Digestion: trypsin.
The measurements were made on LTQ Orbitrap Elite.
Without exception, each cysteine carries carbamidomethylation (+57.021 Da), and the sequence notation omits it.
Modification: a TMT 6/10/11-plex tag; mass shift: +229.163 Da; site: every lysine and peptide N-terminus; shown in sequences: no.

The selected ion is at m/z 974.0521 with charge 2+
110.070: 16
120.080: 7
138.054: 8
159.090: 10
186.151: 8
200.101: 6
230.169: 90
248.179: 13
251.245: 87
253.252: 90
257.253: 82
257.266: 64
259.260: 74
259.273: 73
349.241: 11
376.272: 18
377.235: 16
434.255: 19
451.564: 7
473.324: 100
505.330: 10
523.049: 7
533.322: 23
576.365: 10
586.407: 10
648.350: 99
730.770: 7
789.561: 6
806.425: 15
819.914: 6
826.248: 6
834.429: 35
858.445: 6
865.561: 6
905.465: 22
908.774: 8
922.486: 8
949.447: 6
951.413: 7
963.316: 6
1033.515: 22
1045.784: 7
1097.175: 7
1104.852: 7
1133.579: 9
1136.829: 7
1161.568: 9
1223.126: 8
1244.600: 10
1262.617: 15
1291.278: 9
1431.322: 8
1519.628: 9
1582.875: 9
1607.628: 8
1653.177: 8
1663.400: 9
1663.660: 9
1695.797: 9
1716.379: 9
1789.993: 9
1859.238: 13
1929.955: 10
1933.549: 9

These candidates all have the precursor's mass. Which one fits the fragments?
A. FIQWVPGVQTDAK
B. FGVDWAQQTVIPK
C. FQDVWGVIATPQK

B = FGVDWAQQTVIPK. Matching b and y ions: 2 for A, 12 for B and 3 for C.

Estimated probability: 99%
Fragment assignments: y1 +K (376.272) | y2 +P (473.324) | y3 +I (586.407) | b1 +F (377.235) | b2 +G (434.255) | b3 +V (533.322) | b4 +D (648.350) | b5 +W (834.429) | b6 +A (905.465) | b7 +Q (1033.515) | b8 +Q (1161.568) | b9 +T (1262.617) | a1 (349.241) | a3 (505.330) | a8 (1133.579) | F immonium (120.080) | W immonium (159.090) | tag ion (230.169)